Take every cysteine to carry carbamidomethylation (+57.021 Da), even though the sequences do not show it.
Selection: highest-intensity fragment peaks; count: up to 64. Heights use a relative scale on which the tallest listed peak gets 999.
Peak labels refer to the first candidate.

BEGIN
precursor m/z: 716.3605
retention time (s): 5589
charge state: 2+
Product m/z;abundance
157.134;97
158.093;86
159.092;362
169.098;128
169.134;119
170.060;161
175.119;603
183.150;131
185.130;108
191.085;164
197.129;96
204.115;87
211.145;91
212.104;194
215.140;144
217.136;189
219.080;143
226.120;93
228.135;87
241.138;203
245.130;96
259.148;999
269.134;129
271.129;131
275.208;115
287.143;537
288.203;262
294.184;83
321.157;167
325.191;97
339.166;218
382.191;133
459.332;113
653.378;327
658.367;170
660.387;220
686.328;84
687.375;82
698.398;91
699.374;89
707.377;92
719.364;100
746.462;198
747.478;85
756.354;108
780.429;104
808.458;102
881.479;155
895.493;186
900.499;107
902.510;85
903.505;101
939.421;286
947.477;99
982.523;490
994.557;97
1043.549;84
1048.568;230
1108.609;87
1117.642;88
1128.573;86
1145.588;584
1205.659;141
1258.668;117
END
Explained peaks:
mz,ion
275.208,y2
459.332,y4
808.458,y7
895.493,y8
982.523,y9
1145.588,y10
1258.668,y11
287.143,b2
269.134,b2-H2O
259.148,a2
Shortlist:
- [+42.0106]-MLYSSSFDALKK (0.75)
Neutral mass: 1430.706 Da

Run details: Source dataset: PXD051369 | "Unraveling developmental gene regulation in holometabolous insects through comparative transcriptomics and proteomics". The analysed material came from Bombyx mori. Sample details: material: whole animal; time: pupa, day 3 post-pupation; stage: pupa. Digestion of the proteins employed trypsin. Fragmentation: HCD; instrument: Orbitrap Exploris 480.